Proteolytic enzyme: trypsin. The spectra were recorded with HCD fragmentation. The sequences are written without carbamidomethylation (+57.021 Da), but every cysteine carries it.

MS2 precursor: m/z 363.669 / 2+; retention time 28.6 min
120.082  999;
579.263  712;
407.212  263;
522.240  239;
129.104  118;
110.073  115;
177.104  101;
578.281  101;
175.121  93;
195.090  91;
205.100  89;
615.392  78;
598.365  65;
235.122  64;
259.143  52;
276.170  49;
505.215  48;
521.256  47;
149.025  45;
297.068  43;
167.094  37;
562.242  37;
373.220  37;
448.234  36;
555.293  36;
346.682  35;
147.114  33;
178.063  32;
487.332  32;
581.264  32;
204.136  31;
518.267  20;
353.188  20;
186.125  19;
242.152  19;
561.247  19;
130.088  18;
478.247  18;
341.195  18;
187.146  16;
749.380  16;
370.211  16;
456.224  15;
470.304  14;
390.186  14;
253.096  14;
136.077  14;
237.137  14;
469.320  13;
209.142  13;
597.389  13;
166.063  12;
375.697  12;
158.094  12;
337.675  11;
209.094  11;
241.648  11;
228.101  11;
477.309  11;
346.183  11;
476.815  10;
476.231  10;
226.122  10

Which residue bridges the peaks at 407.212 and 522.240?
The difference is 115.028, which corresponds to asparagine (N) with deamidation, residue mass 115.027.

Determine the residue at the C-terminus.
Arginine, i.e. R.

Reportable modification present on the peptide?
Yes. To report: deamidation on N3.

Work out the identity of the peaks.
- F immonium, 120.082
- y1-NH3, 158.094
- y1, 175.121
- a2, 177.104
- b2, 205.100
- y2-NH3, 259.143
- y2, 276.170
- y3-NH3, 390.186
- y3, 407.212
- y4-NH3, 505.215
- y4, 522.240
- y5-H2O, 561.247
- y5, 579.263

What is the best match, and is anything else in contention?
FGN[+0.9840]MTR - high

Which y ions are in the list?
y1, y2, y3, y4 and y5.

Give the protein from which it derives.
Ras-related protein Rab-32 (RAB32, Q13637), residues 88 to 93 (not unique: other genes encoding it, 1).